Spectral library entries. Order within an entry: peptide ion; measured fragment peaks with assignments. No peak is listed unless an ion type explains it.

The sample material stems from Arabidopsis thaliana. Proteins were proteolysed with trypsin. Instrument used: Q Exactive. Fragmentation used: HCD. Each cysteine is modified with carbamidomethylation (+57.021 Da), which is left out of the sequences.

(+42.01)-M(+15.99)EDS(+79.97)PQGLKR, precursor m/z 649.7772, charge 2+
{162.058, 46} a1
{175.119, 161} y1
{190.053, 497} b1
{303.215, 89} y2
{349.719, 40} y6^2
{384.230, 141} y7-H3PO4^2
{433.217, 103} y7^2
{441.744, 113} y8-H3PO4^2
{473.319, 145} y4
{490.733, 53} y8^2
{503.142, 48} b4-H3PO4
{506.264, 144} y9-H3PO4^2
{546.248, 72} y9-H2O^2
{600.788, 1000} prec-H3PO4^2
{617.776, 462} prec-CH4SO^2
{640.769, 120} prec-H2O^2
{698.430, 334} y6
{767.448, 56} y7-H3PO4
{865.432, 37} y7
{882.482, 112} y8-H3PO4
{883.252, 36} b7
{980.453, 45} y8
{1011.521, 205} y9-H3PO4
{1091.483, 33} y9-H2O
{1109.493, 45} y9
Estimated confidence: 99%